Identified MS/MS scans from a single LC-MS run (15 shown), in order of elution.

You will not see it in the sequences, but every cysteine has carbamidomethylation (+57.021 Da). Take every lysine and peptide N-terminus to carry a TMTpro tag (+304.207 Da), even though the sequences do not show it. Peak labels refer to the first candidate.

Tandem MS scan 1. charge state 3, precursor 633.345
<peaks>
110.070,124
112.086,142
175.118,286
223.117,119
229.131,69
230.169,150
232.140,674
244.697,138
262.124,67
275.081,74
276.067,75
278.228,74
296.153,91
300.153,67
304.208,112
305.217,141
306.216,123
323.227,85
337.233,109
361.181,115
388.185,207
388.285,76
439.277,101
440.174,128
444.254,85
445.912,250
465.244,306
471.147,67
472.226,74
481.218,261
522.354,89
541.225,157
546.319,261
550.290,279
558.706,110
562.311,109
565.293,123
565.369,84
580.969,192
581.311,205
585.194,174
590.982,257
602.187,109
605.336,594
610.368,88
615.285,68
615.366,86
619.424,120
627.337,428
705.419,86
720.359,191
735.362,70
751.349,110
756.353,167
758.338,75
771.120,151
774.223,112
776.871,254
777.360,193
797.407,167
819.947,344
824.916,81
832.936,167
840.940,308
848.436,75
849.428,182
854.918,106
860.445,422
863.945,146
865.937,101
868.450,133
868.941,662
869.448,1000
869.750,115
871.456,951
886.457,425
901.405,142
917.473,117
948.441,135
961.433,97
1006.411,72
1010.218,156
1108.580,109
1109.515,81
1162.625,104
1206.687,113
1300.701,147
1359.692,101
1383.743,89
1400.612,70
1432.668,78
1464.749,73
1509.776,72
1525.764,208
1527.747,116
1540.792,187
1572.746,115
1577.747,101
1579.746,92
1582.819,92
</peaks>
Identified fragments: 112.086 (immonium R-NH3), 175.118 (y1), 232.140 (y2), 361.181 (y3), 388.185 (y6++), 481.218 (y8++), 627.337 (prec-H2O+++), 758.338 (y6-NH3), 961.433 (y8)
Best hit: KAEGEREEEGR [90%]

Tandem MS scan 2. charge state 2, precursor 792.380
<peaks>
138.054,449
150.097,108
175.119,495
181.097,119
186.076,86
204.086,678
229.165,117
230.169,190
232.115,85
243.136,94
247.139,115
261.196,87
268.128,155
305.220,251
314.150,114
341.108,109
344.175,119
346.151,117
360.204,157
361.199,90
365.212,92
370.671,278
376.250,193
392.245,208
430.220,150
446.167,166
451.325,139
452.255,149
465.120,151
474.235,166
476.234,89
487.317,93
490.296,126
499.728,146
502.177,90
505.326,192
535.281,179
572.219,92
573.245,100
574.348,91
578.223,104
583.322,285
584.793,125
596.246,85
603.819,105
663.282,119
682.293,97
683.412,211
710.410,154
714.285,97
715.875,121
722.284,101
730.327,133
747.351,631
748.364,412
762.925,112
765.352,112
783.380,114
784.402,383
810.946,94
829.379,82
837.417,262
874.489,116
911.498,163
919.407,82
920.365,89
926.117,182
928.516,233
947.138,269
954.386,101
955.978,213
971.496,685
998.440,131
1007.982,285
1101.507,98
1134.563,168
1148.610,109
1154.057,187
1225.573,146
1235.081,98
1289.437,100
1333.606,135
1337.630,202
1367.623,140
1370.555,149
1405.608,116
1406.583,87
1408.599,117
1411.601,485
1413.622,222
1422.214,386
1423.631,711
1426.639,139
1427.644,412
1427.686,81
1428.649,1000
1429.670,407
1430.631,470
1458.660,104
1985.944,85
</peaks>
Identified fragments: 175.119 (y1), 360.204 (y3), 392.245 (b1), 487.317 (b2-H2O), 505.326 (b2), 730.327 (y6-NH3), 747.351 (y6), 783.380 (prec-H2O++), 837.417 (b5), 919.407 (y8)
Best hit: SICGDCVQGQR [90%]

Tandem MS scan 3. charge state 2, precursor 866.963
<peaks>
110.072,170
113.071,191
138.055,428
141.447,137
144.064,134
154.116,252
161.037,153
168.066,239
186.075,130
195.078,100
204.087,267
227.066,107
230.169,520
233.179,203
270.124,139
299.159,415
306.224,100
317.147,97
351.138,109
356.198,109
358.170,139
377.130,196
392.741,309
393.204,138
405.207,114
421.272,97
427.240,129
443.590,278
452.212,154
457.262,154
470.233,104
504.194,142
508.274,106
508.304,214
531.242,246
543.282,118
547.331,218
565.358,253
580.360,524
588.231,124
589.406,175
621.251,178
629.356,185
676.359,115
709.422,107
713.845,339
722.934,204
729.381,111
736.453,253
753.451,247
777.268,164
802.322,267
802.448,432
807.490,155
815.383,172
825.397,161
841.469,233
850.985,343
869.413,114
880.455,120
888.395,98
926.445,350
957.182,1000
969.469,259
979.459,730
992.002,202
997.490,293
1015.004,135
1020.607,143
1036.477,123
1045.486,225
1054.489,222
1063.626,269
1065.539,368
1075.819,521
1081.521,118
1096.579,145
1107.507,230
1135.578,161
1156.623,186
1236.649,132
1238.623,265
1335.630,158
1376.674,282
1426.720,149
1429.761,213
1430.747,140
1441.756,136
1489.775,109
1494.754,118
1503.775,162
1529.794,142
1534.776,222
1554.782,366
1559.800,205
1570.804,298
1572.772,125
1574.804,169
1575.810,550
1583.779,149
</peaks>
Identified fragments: 421.272 (a2), 508.304 (a3), 580.360 (y2), 736.453 (y4), 807.490 (y5), 825.397 (b6), 926.445 (b7), 979.459 (b8-H2O), 997.490 (b8), 1036.477 (b9-H2O), 1054.489 (b9)
Best hit: GSSSDSTAGVKE [90%]

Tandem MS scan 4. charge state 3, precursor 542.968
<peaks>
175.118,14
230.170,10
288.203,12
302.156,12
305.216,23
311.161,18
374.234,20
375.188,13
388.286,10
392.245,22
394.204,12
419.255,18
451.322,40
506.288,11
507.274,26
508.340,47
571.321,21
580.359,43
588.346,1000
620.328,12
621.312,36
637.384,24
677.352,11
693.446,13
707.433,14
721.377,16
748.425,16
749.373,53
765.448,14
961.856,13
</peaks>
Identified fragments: 305.216 (tag ion), 419.255 (b1), 451.322 (y1), 506.288 (b2), 580.359 (y2), 620.328 (b3), 677.352 (b4), 693.446 (y3)
Best hit: NSNGQELEK [90%]

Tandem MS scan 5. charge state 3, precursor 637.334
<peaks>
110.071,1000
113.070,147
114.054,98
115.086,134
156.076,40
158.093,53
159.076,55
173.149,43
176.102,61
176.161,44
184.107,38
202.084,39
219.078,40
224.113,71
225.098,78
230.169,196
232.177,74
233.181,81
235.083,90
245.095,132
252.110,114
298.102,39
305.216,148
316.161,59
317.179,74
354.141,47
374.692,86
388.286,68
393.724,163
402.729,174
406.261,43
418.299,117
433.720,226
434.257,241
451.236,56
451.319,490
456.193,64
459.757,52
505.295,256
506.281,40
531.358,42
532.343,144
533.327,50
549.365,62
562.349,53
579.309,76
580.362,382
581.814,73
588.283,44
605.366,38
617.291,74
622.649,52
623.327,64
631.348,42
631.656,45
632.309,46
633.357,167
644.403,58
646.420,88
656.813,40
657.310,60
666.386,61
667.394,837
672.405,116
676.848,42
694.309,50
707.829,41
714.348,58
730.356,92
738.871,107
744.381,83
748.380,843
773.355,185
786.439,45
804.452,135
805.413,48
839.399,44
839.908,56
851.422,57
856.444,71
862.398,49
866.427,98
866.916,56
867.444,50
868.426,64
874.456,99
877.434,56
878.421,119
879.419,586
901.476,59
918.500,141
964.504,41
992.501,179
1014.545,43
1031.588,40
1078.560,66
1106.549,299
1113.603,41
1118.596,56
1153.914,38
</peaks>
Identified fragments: 110.071 (immonium H), 224.113 (internal-NH-CO), 225.098 (internal-HS), 252.110 (internal-NH), 305.216 (tag ion), 354.141 (internal-HSE), 393.724 (y4-H2O++), 402.729 (y4++), 406.261 (a1), 434.257 (b1), 451.236 (y5-NH3++), 451.319 (y1), 459.757 (y5++), 505.295 (b2), 562.349 (y2-H2O), 580.362 (y2), 581.814 (y7++), 605.366 (a3), 631.656 (prec-NH3+++), 633.357 (b3), 656.813 (b9-H2O++), 657.310 (b9-NH3++), 667.394 (y3), 738.871 (y10++), 748.380 (b4), 786.439 (y4-H2O), 804.452 (y4), 851.422 (a5), 862.398 (b5-NH3), 879.419 (b5), 901.476 (y5-NH3), 918.500 (y5), 964.504 (a6), 992.501 (b6), 1014.545 (y6-NH3), 1031.588 (y6), 1106.549 (b7)
Best hit: EAQDMLNHSEK [99%]

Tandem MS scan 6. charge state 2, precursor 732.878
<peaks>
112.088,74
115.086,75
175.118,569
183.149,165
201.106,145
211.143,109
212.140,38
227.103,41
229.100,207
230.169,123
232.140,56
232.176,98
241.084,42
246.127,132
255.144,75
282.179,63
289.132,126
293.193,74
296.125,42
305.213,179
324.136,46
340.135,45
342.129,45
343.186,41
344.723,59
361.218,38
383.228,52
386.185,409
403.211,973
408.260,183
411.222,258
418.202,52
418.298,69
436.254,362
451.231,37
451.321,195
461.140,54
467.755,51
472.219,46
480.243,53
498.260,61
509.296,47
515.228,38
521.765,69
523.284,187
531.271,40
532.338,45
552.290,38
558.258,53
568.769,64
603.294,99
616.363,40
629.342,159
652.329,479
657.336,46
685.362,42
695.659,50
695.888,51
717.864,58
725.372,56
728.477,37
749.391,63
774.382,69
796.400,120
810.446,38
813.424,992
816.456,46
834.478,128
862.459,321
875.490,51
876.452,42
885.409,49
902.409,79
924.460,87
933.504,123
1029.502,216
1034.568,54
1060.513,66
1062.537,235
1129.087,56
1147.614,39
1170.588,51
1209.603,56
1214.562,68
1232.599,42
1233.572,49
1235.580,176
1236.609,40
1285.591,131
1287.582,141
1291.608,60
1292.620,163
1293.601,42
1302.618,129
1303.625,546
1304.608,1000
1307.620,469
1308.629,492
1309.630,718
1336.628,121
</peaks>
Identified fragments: 112.088 (immonium R-NH3), 175.118 (y1), 282.179 (internal-PIA), 289.132 (y2-NH3), 305.213 (tag ion), 386.185 (y3-NH3), 403.211 (y3), 408.260 (a1), 411.222 (internal-EPIA), 436.254 (b1), 515.228 (y4-NH3), 523.284 (b2), 603.294 (y5), 652.329 (b3), 749.391 (b4), 796.400 (y7-NH3), 813.424 (y7), 862.459 (b5), 924.460 (y8-H2O), 933.504 (b6), 1029.502 (y9), 1062.537 (b7)
Best hit: MSEPIAEPMR [99%]

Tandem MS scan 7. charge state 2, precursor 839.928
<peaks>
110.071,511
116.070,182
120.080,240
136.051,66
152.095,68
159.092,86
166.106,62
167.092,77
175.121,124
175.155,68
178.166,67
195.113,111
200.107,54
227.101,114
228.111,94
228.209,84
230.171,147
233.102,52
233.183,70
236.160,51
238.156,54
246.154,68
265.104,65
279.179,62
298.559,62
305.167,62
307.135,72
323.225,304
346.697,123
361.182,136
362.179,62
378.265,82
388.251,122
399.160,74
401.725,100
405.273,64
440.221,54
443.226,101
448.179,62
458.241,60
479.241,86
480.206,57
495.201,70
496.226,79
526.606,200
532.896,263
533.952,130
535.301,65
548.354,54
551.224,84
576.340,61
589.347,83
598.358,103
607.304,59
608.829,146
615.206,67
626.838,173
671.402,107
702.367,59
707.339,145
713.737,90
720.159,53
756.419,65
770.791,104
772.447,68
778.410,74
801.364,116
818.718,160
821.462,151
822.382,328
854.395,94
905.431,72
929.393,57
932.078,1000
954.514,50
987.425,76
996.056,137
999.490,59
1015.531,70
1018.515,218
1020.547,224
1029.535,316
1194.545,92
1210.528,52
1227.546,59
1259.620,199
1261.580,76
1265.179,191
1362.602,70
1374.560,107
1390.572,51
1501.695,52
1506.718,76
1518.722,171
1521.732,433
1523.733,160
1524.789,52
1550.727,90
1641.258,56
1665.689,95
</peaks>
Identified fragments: 159.092 (immonium W), 378.265 (a1), 535.301 (b2), 671.402 (y3), 822.382 (b5), 954.514 (y5-H2O), 1029.535 (y6), 1210.528 (b8-H2O)
Best hit: TEDGDWYGK [90%]

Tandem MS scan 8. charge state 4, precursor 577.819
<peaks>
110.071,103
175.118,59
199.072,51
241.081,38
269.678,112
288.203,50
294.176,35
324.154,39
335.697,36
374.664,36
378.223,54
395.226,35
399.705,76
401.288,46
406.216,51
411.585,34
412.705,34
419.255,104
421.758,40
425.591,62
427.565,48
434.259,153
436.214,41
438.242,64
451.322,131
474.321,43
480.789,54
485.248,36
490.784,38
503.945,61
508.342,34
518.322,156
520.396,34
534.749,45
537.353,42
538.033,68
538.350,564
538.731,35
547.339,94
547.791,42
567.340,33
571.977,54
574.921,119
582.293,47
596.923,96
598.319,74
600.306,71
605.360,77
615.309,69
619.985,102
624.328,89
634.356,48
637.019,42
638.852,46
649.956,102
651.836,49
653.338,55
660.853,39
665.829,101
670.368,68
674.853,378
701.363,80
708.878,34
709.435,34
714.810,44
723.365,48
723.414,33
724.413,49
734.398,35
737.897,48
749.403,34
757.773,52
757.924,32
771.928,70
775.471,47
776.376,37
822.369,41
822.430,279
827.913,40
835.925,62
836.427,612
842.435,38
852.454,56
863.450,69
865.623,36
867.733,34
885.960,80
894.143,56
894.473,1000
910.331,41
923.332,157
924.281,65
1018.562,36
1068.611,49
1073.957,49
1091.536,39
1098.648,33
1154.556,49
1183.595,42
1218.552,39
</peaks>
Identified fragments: 269.678 (y2++), 324.154 (internal-PPE), 419.255 (b1), 451.322 (y1), 480.789 (y6++), 518.322 (b2), 538.350 (y2), 605.360 (b3), 624.328 (b8++), 674.853 (b9++), 723.414 (y10++), 734.398 (b4), 827.913 (b12-NH3++), 836.427 (b12++), 852.454 (y12++), 863.450 (b5), 885.960 (b13++)
Best hit: NVSEELDRTPPEVSK [99%]

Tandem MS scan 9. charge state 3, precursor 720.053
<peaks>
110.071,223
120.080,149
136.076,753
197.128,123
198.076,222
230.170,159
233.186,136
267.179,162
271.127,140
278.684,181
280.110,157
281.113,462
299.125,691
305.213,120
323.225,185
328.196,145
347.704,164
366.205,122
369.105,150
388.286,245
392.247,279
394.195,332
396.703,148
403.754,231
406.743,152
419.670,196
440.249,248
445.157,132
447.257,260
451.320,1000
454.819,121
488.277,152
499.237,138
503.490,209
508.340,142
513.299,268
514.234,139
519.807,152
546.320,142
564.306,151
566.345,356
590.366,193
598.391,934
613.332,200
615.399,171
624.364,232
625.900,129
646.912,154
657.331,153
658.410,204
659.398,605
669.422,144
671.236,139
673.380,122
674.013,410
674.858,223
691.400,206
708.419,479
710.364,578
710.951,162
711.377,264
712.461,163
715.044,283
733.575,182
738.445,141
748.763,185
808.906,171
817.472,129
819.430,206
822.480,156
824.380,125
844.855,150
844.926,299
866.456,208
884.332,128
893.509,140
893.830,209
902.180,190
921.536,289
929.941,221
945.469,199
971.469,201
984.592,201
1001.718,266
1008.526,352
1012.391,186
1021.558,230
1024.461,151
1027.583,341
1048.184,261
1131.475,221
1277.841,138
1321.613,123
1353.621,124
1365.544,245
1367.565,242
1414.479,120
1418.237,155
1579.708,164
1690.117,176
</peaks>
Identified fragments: 136.076 (immonium Y), 305.213 (tag ion), 392.247 (b1), 451.320 (y1), 546.320 (b3), 659.398 (b4), 691.400 (y3-NH3), 708.419 (y3), 822.480 (b5), 893.509 (b6)
Best hit: SPGLYAIEEGEQEK [99%]

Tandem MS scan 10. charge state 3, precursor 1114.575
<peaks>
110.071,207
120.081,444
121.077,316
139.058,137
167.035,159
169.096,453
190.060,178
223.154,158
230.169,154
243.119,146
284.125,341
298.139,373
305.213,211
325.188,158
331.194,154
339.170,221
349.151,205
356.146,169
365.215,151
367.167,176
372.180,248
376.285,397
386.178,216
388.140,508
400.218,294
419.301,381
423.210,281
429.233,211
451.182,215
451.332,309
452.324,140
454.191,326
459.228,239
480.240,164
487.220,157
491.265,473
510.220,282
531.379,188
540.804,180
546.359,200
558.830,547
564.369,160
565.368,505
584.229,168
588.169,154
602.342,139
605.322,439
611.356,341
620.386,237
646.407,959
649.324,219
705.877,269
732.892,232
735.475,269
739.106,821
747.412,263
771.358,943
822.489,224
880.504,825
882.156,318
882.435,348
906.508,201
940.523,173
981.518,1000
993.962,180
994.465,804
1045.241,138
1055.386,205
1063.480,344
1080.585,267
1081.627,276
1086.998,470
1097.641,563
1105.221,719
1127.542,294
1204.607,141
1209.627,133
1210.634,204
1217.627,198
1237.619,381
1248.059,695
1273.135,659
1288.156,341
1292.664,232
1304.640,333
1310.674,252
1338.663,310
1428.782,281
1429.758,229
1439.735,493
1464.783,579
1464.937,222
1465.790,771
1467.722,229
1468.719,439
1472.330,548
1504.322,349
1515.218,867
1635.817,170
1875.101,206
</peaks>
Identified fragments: 305.213 (tag ion), 531.379 (b2), 565.368 (y2), 646.407 (b3), 732.892 (y11++), 880.504 (y5), 981.518 (b6), 1080.585 (b7), 1209.627 (b8), 1310.674 (a9), 1338.663 (b9), 1464.783 (y11), 1465.790 (y11 isotope), 1467.722 (b10), 1635.817 (b12)
Best hit: LIDDYGVEEEPAELPEGTSLTVDNK [90%]

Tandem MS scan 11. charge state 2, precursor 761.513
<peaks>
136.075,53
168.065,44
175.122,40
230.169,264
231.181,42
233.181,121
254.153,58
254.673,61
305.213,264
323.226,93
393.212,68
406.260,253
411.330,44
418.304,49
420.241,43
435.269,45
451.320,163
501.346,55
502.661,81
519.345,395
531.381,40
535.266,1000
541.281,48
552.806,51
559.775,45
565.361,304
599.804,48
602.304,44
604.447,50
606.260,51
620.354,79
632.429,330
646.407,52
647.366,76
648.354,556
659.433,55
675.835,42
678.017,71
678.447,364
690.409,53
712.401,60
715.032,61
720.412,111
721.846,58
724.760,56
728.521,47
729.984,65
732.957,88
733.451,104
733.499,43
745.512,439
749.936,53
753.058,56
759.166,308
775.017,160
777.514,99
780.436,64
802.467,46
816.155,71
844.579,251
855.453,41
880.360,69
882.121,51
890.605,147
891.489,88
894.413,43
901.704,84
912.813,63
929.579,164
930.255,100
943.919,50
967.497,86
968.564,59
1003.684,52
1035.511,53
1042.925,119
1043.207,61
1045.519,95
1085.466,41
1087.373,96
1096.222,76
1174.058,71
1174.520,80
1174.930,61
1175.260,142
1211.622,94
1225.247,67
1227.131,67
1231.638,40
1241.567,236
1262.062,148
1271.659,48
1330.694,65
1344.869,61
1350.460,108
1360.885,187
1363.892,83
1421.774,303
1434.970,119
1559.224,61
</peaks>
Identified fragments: 305.213 (tag ion), 406.260 (b1), 451.320 (y1), 519.345 (b2), 565.361 (y2), 632.429 (b3), 678.447 (y3), 745.512 (b4), 777.514 (y4), 844.579 (b5), 890.605 (y5), 1003.684 (y6)
Best hit: TLLLVLNK [99%]

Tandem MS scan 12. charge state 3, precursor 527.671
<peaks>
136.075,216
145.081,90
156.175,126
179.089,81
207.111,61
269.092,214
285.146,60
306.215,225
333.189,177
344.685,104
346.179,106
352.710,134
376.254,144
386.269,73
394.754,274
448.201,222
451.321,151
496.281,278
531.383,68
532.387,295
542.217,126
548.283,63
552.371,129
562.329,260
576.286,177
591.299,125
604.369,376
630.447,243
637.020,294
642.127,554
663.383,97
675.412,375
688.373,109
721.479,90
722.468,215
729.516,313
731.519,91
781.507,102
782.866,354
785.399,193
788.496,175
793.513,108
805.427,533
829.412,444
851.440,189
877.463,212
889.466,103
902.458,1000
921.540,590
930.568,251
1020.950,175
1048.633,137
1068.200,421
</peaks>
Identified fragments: 376.254 (b1), 451.321 (y1), 552.371 (y2), 562.329 (b2), 675.412 (b3), 722.468 (y4), 788.496 (b4), 793.513 (y5), 930.568 (b6)
Best hit: AWLIAAVTK [99%]

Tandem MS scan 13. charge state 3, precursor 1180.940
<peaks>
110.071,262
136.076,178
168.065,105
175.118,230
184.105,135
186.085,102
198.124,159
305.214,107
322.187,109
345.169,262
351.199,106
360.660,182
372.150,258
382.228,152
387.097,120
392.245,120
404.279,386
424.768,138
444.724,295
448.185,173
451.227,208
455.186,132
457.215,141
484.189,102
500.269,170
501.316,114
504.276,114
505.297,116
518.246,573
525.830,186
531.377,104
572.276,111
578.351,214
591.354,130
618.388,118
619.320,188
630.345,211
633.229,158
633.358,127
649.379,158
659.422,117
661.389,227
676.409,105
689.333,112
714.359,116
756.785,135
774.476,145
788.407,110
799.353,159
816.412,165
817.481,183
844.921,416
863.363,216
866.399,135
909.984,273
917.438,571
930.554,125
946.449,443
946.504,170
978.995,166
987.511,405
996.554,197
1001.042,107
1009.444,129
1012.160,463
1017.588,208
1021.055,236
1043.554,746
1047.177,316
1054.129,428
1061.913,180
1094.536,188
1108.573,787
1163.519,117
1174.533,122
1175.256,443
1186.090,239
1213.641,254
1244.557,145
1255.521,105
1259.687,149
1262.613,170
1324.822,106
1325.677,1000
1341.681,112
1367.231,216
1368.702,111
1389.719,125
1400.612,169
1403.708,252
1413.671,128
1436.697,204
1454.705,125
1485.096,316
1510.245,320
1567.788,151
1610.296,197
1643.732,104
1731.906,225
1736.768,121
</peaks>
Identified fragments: 110.071 (immonium H), 136.076 (immonium Y), 175.118 (y1), 305.214 (tag ion), 322.187 (internal-LAH), 372.150 (internal-NQE), 451.227 (internal-AHLE), 816.412 (y8), 930.554 (b6), 978.995 (b15-NH3++), 987.511 (b15++), 1017.588 (b7), 1108.573 (b17++), 1175.256 (prec-NH3+++), 1259.687 (b9), 1262.613 (y23++), 1436.697 (y14-H2O), 1454.705 (y14), 1510.245 (y28-H2O++), 1567.788 (y15)
Best hit: QAEAILSNQEYTLAHLEPPDSLEAAEAGIR [90%]

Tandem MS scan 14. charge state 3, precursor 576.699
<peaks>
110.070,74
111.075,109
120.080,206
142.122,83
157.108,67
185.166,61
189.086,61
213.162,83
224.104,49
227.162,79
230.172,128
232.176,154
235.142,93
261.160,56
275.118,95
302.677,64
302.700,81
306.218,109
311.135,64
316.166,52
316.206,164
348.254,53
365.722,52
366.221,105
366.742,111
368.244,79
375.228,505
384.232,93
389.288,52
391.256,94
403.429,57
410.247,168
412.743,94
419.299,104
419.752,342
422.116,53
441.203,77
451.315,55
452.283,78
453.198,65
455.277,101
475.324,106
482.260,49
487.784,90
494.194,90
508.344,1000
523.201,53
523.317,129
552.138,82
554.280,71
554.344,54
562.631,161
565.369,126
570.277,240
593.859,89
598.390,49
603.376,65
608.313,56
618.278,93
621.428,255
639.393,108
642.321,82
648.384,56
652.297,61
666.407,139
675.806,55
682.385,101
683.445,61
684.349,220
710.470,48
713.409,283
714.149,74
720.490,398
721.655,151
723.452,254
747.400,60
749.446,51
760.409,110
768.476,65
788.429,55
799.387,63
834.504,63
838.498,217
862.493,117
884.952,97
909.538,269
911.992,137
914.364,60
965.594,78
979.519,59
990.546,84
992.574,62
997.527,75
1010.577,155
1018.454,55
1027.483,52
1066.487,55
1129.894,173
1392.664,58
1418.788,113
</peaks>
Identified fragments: 120.080 (immonium F), 302.700 (y3-NH3++), 451.315 (y1), 508.344 (y2), 565.369 (b2), 621.428 (y3), 666.407 (b3), 720.490 (y4), 749.446 (b4-H2O), 838.498 (b5), 909.538 (b6)
Best hit: IFTTAAVVLGK [99%]

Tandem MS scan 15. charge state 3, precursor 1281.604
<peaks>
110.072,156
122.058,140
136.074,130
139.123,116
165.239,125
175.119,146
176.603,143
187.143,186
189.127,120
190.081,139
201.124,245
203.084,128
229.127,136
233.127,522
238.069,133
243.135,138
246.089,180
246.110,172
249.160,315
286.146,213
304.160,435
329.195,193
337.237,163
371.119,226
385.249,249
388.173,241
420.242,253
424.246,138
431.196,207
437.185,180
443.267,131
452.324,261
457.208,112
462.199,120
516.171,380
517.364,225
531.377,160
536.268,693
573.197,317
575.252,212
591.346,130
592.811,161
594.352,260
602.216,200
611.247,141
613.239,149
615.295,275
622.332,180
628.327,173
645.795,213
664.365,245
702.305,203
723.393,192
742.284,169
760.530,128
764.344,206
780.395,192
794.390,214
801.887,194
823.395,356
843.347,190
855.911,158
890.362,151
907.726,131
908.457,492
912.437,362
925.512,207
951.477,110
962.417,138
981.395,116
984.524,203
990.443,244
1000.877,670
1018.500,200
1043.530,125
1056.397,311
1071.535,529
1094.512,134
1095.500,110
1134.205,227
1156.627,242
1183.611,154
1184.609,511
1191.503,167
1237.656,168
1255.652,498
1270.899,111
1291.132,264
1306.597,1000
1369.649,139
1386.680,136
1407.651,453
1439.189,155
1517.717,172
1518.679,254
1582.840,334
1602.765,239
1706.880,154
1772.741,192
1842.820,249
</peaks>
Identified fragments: 136.074 (immonium Y), 175.119 (y1), 286.146 (y2-H2O), 304.160 (y2), 431.196 (internal-LAMD), 594.352 (a3), 622.332 (b3), 723.393 (b4), 780.395 (b5), 908.457 (b6), 1043.530 (a7), 1071.535 (b7), 1095.500 (y8), 1184.609 (b8), 1237.656 (b9-H2O), 1255.652 (b9), 1306.597 (y10), 1369.649 (b10-NH3), 1386.680 (b10), 1407.651 (y11), 1517.717 (y12-H2O), 1518.679 (y12-NH3), 1602.765 (b12), 1842.820 (y15)
Best hit: STETGQYLAMDTDGLLYGSQTPNEECLFLER [99%]

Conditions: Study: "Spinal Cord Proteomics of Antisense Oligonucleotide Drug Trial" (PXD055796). Species of origin: Homo sapiens. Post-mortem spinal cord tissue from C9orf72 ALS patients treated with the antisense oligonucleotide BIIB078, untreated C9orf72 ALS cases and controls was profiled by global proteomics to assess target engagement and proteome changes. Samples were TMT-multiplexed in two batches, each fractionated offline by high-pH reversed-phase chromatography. Conditions of this sample: run type: fraction series; material: spinal cord tissue; extract: high-pH reversed-phase peptide fraction; fraction: 56. Proteins were subjected to digestion with trypsin. Spectra were recorded on Orbitrap Astral using HCD fragmentation.